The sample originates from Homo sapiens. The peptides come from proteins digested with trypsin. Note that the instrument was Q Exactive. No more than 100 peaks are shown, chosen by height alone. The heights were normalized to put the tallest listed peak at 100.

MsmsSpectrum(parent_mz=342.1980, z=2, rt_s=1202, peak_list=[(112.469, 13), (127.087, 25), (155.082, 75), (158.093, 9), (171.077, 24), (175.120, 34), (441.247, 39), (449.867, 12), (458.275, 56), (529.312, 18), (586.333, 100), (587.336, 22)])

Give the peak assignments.
127.09: a2, 155.08: b2, 158.09: y1-NH3, 175.12: y1, 529.31: y5, 586.33: y6, 587.34: y6 M+1

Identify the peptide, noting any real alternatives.
PGTGVPR (0.95)

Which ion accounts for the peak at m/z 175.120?
The annotation at m/z 175.120 is y1, which stands for the last residue (R), charge 1+.